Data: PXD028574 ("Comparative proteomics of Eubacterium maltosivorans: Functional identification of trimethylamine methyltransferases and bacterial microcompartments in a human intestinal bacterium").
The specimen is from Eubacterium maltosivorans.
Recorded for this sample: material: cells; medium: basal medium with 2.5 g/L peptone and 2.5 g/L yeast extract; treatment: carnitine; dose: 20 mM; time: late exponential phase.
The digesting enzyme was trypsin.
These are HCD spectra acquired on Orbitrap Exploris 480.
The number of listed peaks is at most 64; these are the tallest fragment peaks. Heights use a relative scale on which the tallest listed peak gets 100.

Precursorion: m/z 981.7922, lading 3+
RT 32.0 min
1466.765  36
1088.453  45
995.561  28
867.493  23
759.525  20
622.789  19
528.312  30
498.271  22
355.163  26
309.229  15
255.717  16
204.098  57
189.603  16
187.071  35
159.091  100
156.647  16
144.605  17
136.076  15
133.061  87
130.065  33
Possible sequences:
1) VSVKNPELQVEGGEPQEVEENFDWAN (60%)
2) another sequence or form (40%)
Fragment ions:
133.061 y1
159.091 imm. W
187.071 y2-NH3
204.098 y2
355.163 int EPQ
498.271 b9^2
528.312 b5
867.493 b8
995.561 b9
1466.765 b14